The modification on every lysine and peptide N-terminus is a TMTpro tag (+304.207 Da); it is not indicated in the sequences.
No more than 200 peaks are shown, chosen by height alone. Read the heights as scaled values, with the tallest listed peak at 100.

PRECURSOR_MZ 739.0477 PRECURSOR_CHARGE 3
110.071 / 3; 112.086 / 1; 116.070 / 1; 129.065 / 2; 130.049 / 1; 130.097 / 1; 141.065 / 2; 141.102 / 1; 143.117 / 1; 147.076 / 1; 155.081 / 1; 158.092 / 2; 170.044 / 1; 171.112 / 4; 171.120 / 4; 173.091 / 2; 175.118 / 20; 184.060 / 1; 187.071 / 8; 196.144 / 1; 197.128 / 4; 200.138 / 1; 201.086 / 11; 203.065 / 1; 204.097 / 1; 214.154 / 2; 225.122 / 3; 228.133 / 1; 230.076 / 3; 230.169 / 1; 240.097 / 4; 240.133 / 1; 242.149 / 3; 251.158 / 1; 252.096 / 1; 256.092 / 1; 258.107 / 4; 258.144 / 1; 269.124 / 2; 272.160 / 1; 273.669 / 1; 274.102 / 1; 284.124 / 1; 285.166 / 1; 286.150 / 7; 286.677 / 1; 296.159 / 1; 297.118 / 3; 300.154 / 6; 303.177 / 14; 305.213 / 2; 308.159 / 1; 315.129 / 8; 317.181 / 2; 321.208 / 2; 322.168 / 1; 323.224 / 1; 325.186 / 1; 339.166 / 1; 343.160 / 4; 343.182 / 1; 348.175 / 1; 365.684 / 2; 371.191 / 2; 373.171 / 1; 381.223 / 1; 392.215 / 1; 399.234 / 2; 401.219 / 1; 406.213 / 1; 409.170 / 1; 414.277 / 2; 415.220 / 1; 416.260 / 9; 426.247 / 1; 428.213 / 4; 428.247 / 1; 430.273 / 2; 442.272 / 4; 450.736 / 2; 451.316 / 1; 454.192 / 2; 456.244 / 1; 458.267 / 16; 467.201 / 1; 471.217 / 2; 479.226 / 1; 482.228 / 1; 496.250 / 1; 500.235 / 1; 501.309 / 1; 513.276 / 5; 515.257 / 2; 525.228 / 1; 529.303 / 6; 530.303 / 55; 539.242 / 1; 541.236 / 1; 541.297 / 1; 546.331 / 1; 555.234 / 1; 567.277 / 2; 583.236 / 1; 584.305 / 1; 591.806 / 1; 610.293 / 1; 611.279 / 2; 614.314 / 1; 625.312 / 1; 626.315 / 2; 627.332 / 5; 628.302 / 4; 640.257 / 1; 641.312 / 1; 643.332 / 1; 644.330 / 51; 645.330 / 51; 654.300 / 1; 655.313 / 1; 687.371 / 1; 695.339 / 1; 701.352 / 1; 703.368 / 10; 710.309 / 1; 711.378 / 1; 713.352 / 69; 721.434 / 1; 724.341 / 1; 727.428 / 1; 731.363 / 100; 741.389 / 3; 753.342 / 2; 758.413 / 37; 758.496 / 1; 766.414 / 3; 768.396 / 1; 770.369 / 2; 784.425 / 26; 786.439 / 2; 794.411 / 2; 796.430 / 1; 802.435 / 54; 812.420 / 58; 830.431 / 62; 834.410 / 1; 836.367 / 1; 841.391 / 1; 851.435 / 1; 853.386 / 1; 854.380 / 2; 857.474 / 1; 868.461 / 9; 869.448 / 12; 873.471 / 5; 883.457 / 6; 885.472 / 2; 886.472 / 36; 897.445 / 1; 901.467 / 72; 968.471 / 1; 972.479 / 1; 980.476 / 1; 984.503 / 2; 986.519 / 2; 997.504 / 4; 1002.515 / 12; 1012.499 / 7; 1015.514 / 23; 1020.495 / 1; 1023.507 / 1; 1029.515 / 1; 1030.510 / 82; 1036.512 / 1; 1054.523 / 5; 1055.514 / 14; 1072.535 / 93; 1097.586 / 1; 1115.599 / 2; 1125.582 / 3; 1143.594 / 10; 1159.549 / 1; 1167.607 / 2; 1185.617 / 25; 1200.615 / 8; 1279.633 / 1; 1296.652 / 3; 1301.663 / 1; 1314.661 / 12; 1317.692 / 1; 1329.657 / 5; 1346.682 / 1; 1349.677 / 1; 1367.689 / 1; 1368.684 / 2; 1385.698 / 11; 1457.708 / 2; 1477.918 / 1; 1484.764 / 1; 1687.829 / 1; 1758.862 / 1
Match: H(+15.99)ADSVAELGEQIDNLQR
Chance of being right: 75%
Other contenders: anything else 25%
Precursor neutral mass: 2214.121 Da
Labelled peaks: 110.07 (imm H), 112.09 (imm R-NH3), 143.12 (int. VA-CO), 158.09 (y1-NH3), 171.11 (int. VA), 173.09 (int. AE-CO), 175.12 (y1), 187.07 (int. AD), 200.14 (int. NL-CO), 201.09 (int. AE), 203.07 (int. DS), 214.15 (int. QI-CO), 228.13 (int. NL), 230.08 (int. DN), 240.10 (int. EQ-H2O), 240.13 (int. SVA-H2O), 242.15 (int. QI), 256.09 (int. ADS-H2O), 258.11 (int. EQ), 258.14 (int. SVA), 274.10 (int. ADS), 285.17 (y2-H2O), 286.15 (y2-NH3), 297.12 (int. GEQ-H2O), 300.15 (int. VAE), 303.18 (y2), 305.21 (tag ion), 315.13 (int. GEQ), 343.16 (int. IDN), 371.19 (int. EQI), 373.17 (int. ADSV), 399.23 (y3-NH3), 416.26 (y3), 428.21 (int. LGEQ), 430.27 (a1), 456.24 (int. IDNL), 458.27 (b1), 471.22 (int. QIDN), 501.31 (a2), 513.28 (y4-NH3), 529.30 (b2), 530.30 (y4), 584.31 (y10-H2O++), 591.81 (b9-H2O++), 626.32 (b3-H2O), 628.30 (y5-NH3), 644.33 (b3), 645.33 (y5), 703.37 (a4), 713.35 (b4-H2O), 731.36 (b4), 741.39 (y6-NH3), 758.41 (y6), 802.44 (a5), 812.42 (b5-H2O), 830.43 (b5), 834.41 (b13-H2O++), 868.46 (y7-H2O), 869.45 (y7-NH3), 873.47 (a6), 883.46 (b6-H2O), 886.47 (y7), 901.47 (b6), 997.50 (y8-H2O), 1002.52 (a7), 1012.50 (b7-H2O), 1015.51 (y8), 1030.51 (b7), 1054.52 (y9-H2O), 1055.51 (y9-NH3), 1072.54 (y9), 1115.60 (a8), 1125.58 (b8-H2O), 1143.59 (b8), 1167.61 (y10-H2O), 1185.62 (y10), 1200.62 (b9), 1296.65 (y11-H2O), 1301.66 (a10), 1314.66 (y11), 1329.66 (b10), 1367.69 (y12-H2O), 1385.70 (y12), 1457.71 (b11), 1484.76 (y13)

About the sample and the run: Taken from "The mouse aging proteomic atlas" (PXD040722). The sample was prepared from Mus musculus. Experimental condition: strain: C57BL/6J; genotype: wild type; mixed in run: ages 6, 15, 24 and 30 months. Protein cleavage by trypsin. The measurements were made on Orbitrap Fusion Lumos.